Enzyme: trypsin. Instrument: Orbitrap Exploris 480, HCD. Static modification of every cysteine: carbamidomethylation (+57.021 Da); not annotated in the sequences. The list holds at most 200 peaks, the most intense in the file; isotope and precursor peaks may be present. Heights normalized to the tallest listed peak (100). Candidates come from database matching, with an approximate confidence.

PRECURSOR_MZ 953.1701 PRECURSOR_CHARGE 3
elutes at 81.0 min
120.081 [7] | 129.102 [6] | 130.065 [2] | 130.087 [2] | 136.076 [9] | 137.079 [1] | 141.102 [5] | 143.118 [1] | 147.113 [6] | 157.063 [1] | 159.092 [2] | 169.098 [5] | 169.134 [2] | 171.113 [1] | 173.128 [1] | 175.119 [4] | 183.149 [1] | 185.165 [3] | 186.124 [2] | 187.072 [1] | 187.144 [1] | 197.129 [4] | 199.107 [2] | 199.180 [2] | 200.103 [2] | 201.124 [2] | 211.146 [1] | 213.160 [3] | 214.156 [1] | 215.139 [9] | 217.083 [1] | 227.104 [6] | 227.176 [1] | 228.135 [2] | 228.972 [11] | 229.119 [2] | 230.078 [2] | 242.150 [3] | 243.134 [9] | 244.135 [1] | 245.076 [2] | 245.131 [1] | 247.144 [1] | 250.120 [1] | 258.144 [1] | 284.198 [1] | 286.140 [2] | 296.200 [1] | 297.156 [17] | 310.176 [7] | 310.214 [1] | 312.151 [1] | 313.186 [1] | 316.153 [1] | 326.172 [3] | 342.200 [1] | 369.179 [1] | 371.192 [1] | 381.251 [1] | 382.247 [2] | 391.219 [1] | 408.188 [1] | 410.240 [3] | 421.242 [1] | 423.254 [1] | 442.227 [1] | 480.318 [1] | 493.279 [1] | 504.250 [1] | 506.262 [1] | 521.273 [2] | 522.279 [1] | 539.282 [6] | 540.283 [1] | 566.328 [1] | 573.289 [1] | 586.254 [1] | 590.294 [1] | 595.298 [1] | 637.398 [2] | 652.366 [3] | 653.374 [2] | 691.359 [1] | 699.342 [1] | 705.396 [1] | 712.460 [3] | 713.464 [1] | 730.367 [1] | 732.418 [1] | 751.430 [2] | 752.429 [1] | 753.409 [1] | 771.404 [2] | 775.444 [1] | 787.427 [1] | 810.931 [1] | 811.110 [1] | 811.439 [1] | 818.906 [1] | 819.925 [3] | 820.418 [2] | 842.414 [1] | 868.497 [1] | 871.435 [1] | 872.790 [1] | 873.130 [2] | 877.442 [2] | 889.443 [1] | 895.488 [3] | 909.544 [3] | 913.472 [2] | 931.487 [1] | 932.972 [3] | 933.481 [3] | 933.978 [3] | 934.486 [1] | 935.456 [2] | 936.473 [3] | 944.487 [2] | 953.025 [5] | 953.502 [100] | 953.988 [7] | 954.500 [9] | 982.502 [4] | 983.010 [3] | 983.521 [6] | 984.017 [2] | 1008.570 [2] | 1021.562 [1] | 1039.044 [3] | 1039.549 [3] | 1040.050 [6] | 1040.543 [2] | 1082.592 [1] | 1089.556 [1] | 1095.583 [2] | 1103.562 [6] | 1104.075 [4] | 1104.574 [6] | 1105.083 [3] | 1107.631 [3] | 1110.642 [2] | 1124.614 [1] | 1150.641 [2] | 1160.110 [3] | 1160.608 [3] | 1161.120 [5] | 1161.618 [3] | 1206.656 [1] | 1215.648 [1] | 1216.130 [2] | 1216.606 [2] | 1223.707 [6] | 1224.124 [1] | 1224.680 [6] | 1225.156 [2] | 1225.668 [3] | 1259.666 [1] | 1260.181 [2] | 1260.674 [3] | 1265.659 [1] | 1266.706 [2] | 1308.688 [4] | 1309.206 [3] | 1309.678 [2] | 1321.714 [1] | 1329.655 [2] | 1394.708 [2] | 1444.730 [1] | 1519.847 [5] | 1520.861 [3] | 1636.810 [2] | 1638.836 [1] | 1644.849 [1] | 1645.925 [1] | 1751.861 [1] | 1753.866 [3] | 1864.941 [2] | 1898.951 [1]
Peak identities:
147.113: y1
310.176: y2
423.254: y3
637.398: y5
1150.641: y9
1265.659: y10
1394.708: y11
1751.861: y14
1864.941: y15
932.972: y15²⁺
982.502: y16²⁺
1039.044: y17²⁺
1103.562: y18²⁺
1160.110: y19²⁺
1224.124: y20²⁺
1259.666: y21²⁺
243.134: b2
539.282: b5
652.366: b6
129.102: y1-H2O
130.087: y1-NH3
1636.810: y13-H2O
818.906: y13-H2O²⁺
1215.648: y20-NH3²⁺
521.273: b5-H2O
215.139: a2
297.156: PAQ internal
313.186: AQL internal
342.200: EIV internal
371.192: QLE internal
410.240: PAQL internal
442.227: AQLE internal
136.076: Imm-Y
137.079: Imm-Y iso1
244.135: b2 iso1
540.283: b5 iso1
653.374: b6 iso1
933.481: y15²⁺ iso1
933.978: y15²⁺ iso2
934.486: y15²⁺ iso3
983.010: y16²⁺ iso1
1039.549: y17²⁺ iso1
1040.050: y17²⁺ iso2
1040.543: y17²⁺ iso3
1160.608: y19²⁺ iso1
Match: IEPAQLEIVLD[Dehydrated]M[Oxidation]LEDELRDITIYK [low, 45%]; or IEPAQLEIVLDM[Oxidation]LE[Dehydrated]DELRDITIYK [very low, 25%]; or IEPAQLEIVLDM[Oxidation]LED[Dehydrated]ELRDITIYK [very low, 5%]
The peaks do not settle the modification site.